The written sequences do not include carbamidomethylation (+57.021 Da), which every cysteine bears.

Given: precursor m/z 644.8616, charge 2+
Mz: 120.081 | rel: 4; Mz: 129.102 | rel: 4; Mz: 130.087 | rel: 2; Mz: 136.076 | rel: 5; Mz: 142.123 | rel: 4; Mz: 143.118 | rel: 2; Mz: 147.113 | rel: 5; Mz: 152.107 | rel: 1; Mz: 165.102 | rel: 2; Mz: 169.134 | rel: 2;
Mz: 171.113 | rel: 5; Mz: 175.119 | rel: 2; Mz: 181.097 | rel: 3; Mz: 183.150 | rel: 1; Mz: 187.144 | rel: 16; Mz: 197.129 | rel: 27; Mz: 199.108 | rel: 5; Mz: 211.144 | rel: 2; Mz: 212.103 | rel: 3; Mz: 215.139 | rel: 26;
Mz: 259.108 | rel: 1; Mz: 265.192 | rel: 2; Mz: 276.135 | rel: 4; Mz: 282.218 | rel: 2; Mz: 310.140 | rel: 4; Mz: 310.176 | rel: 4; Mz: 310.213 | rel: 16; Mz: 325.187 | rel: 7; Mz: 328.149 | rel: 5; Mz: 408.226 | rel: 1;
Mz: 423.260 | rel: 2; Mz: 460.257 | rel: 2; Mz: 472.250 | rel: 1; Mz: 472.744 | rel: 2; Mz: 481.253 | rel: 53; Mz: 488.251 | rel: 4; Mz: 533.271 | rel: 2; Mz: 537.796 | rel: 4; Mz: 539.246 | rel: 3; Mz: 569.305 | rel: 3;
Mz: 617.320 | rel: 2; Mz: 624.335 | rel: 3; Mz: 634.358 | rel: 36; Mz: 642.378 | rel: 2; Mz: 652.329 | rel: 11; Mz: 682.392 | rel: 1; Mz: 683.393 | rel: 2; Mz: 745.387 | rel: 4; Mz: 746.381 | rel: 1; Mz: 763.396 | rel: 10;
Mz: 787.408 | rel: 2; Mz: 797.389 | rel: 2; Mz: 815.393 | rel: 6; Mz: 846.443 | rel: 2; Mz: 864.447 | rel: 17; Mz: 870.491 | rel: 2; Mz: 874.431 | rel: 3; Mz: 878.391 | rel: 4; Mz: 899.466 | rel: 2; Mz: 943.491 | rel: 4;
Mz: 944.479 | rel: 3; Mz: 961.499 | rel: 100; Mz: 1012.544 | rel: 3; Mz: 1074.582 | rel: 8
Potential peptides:
1. LTIPTEPNLYK [99%]
Modified residues: none
Chemical formula: C60H97N13O18
Precursor error: +0.9 ppm
Explained intensity: 86%
Cleavages seen: 8 of 10
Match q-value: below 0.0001
Species: Staphylococcus aureus
Precursor neutral mass: 1287.709 Da
Residues the ladder does not order: L1-T2, P7-N8
Peak labels: 961.499: y8, 481.253: y8²⁺, 634.358: y5, 197.129: b2-H2O, 215.139: b2, 864.447: y7, 187.144: a2, 310.213: b3-H2O, 652.329: internal PTEPNL, 763.396: y6, 1074.582: y9, 325.187: internal PNL, 199.108: internal PT, 328.149: internal PTE, 171.113: internal PT-CO, 147.113: y1, 136.076: Imm-Y, 537.796: y9²⁺, 745.387: y6-H2O, 310.140: internal PTE-H2O, 488.251: internal PNLY, 943.491: y8-H2O, 310.176: y2, 129.102: y1-H2O, 944.479: y8-NH3, 212.103: internal PN, 539.246: internal PTEPN, 181.097: internal PT-H2O, 211.144: internal IP, 130.087: y1-NH3, 846.443: y7-H2O, 472.744: y8-NH3²⁺, 423.260: y3, 472.250: y8-H2O²⁺, 183.150: internal IP-CO

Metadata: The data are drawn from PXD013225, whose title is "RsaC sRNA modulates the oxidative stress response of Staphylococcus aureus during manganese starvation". The sample was prepared from Staphylococcus aureus. Recorded for this sample: material: cytoplasmic proteins; method: label-free nanoLC-MS/MS. Digestion protease: trypsin.